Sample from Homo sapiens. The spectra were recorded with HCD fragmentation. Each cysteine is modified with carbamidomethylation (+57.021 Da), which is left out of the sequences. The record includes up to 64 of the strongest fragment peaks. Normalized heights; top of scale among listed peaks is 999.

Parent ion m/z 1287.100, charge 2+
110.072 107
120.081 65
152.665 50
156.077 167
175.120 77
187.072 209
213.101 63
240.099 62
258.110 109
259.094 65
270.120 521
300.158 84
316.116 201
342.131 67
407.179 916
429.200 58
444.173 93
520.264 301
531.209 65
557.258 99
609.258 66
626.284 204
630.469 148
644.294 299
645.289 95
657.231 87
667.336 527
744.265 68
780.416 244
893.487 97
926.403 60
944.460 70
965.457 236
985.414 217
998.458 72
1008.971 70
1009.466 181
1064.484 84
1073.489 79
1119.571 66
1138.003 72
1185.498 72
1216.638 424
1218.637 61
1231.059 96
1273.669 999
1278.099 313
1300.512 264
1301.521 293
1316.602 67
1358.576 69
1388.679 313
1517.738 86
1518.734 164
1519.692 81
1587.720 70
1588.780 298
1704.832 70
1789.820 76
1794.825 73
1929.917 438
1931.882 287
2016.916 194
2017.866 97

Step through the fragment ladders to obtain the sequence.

Charge 2+ and m/z 1287.100 put the neutral mass of the precursor at 2572.185 Da.

y ions: C-terminus first, starting mass water plus a proton (19.018):
y1 156.077: +137.059 = H
y2 213.101: +57.024 = G
y3 270.120: +57.019 = G
y4 407.179: +137.059 = H
y5 520.264: +113.085 = L/I
y6 667.336: +147.072 = F
y7 780.416: +113.080 = L/I
y8 893.487: +113.071 = L/I
y ion 1216.638: +323.151 = a gap that could be H + W
y ion 1273.669: +57.031 = G
y ion 1388.679: +115.010 = D
y ion 1517.738: +129.059 = E
y ion 1588.780: +71.042 = A
y ion 1929.917: +341.137 = residues left unassigned
Remainder from the last y ion to MH+: 643.28 = residues left unassigned

With a proton (1.007) as the starting point, the b ladder from the N-terminus reads:
b ion 300.158: +299.151 = a gap that could be L/I + W
b ion 429.200: +129.042 = E
b ion 557.258: +128.058 = Q
b ion 644.294: +87.036 = S
b ion 985.414: +341.120 = residues left unassigned
b ion 1185.498: +200.084 = a gap that could be A + E
b ion 1300.512: +115.014 = D

That gives (299.151 Da)EQS(341.120 Da)AEDG(323.151 Da)LLFLHGGH; these steps do not settle the rest. Any L could be I.

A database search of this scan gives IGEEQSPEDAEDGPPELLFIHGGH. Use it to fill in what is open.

Gap 299.151 -> IGE (299.148)
Gap 341.120 -> PED (341.122)
Gap 323.151 -> PPE (323.148)
Its calculated mass is 2572.172 Da, and the precursor gives 2572.185.

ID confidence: confident
Explained peaks:
- 1273.669: y12
- 407.179: y4
- 667.336: y6
- 270.120: y3
- 1929.917: y18
- 1216.638: y11
- 1278.099: precursor-H2O²⁺
- 1388.679: y13
- 520.264: y5
- 644.294: b6
- 1588.780: y15
- 1301.521: b12+i
- 1300.512: b12
- 780.416: y7
- 965.457: y18²⁺
- 985.414: b9
- 187.072: internal-GE
- 626.284: b6-H2O
- 316.116: internal-GEE
- 2016.916: y19
- 156.077: y1
- 258.110: internal-EQ
- 110.072: Imm-H
- 557.258: b5
- 893.487: y8
- 444.173: internal-GEEQ
- 1517.738: y14
- 300.158: b3
- 1064.484: y20-NH3²⁺
- 1185.498: b11
- 1008.971: y19²⁺
- 342.131: internal-PED
- 259.094: internal-EE
- 120.081: Imm-F
- 213.101: y2
- 240.099: internal-EQ-H2O
- 429.200: b4